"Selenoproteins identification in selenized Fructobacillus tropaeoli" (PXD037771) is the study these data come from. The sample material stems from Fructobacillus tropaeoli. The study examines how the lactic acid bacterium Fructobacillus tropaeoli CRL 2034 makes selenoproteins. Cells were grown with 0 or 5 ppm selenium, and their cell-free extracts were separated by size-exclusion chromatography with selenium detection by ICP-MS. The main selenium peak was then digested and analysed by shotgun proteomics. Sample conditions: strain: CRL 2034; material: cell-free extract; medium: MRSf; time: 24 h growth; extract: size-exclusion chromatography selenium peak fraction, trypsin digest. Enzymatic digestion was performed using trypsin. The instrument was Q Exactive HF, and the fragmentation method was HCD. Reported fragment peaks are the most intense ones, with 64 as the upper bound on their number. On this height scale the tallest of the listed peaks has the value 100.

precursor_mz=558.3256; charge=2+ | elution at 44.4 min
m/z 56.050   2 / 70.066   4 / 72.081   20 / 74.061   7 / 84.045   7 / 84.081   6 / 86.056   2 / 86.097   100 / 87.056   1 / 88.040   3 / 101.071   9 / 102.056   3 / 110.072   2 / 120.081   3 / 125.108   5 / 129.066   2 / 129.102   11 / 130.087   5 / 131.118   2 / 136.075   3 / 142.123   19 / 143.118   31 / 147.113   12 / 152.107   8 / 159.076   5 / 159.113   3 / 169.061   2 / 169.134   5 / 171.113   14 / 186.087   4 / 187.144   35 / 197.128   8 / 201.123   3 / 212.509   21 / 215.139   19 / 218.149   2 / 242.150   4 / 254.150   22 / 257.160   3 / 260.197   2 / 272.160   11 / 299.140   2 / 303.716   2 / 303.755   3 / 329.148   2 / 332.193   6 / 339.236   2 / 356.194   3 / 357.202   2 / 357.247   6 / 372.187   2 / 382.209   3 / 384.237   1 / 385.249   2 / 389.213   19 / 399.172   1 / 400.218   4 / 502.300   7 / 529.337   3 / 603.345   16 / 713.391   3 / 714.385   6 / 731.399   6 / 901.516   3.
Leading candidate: LTGLQTIGGQK
Match confidence: very high
Molecular formula: C48H86N14O16
Monoisotopic mass: 1114.6346 Da
Matched intensity: 75%
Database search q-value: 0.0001
Species: Fructobacillus tropaeoli
Observed mass: 1114.637 Da
Stretches of unproven order: L1-T2, G9-Q10
Marked peaks:
147.113,y_1 +K
332.193,y_3 +GQ
389.213,y_4 +G
502.300,y_5 +I
603.345,y_6 +T
731.399,y_7 +Q
901.516,y_9 +GL
215.139,b_2 +LT
272.160,b_3 +G
385.249,b_4 +L
129.102,y_1-H2O
130.087,y_1-NH3
257.160,y_2-H2O
372.187,y_4-NH3
713.391,y_7-H2O
714.385,y_7-NH3
357.202,y_7-H2O++
197.128,b_2-H2O
254.150,b_3-H2O
187.144,a_2
357.247,a_4
143.118,internal GL-CO
159.076,internal TG
171.113,internal GL
186.087,internal GQ
242.150,internal LQ
356.194,internal IGGQ
400.218,internal TGLQ
74.061,T immonium
84.045,Q-NH3 immonium
84.081,K-NH3 immonium
86.097,L/I immonium
101.071,Q immonium